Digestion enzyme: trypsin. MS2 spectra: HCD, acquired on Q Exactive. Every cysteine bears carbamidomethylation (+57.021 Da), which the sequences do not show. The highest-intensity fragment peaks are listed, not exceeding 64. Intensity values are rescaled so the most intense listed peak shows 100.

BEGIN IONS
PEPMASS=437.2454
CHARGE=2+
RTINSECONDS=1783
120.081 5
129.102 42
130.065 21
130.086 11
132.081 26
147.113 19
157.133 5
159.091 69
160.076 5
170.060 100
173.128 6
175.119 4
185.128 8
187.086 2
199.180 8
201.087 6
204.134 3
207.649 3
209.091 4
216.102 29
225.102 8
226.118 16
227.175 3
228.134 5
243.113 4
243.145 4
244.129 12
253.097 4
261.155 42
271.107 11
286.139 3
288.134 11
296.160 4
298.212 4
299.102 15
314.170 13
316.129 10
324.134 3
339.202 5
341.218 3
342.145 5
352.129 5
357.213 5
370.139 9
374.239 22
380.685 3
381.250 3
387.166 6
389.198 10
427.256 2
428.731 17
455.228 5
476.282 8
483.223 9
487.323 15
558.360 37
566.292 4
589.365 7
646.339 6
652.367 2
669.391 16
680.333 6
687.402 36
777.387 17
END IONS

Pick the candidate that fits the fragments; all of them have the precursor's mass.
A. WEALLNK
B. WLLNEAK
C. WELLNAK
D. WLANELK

WEALLNK, labeled A. Series b and y, matched ions: 8 for A, 2 for B, 4 for C and 2 for D.

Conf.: 99%
Marked peaks:
129.10	y1-H2O
130.09	y1-NH3
147.11	y1
157.13	internal AL-CO
159.09	imm(W)
185.13	internal AL
199.18	internal LL-CO
201.09	internal EA
227.18	internal LL
228.13	internal LN
243.15	y2-H2O
244.13	y2-NH3
261.16	y2
288.13	a2
296.16	internal EAL-H2O
298.21	internal ALL
314.17	internal EAL
316.13	b2
341.22	internal LLN
357.21	y3-NH3
374.24	y3
387.17	b3
427.26	internal EALL
428.73	precursor-NH3++
487.32	y4
558.36	y5
669.39	y6-H2O
687.40	y6